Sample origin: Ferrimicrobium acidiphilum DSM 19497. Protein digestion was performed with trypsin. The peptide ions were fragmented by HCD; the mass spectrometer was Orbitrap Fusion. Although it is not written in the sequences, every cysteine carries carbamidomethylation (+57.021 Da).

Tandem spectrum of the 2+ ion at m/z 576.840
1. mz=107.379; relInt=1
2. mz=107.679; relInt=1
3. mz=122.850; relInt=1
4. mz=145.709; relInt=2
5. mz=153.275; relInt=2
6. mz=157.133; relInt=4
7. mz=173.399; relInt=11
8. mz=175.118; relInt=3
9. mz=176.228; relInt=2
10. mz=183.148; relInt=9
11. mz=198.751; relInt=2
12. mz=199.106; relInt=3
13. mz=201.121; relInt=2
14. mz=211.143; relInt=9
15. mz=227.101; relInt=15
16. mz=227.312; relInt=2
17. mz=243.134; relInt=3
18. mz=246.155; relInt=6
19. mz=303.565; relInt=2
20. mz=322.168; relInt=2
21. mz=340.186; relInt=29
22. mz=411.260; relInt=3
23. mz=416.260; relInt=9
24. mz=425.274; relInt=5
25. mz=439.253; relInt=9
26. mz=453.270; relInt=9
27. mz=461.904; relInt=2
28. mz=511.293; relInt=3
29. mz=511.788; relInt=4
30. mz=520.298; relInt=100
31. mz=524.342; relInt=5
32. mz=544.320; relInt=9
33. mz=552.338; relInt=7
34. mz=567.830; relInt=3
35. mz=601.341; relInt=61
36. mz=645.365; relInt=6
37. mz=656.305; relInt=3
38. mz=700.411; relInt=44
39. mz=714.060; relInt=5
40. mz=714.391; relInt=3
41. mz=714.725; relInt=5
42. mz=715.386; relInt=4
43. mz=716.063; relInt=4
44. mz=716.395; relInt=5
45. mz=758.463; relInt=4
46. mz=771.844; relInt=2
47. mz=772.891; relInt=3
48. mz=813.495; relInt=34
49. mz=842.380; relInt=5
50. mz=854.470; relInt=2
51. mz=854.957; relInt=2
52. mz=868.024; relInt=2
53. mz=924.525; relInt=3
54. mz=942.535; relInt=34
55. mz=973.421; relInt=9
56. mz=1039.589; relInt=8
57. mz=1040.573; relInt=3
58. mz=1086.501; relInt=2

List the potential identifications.
LPELVGQGIAR
Assignment confidence: 99%

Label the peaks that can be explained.
- y10++, 520.298
- y6+, 601.341
- y7+, 700.411
- y9+, 942.535
- y8+, 813.495
- b3+, 340.186
- int PE, 227.101
- int PELV, 439.253
- b2+, 211.143
- y5+, 544.320
- b4+, 453.270
- y4+, 416.260
- a2+, 183.148
- y10+, 1039.589
- b5+, 552.338
- y2+, 246.155
- a4+, 425.274
- a5+, 524.342
- y10-NH3++, 511.788
- y9-H2O+, 924.525
- int EL, 243.134
- y1+, 175.118
- y10-H2O++, 511.293
- parent-H2O++, 567.830
- int PE-CO, 199.106

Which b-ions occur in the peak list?
b2, b3, b4 and b5.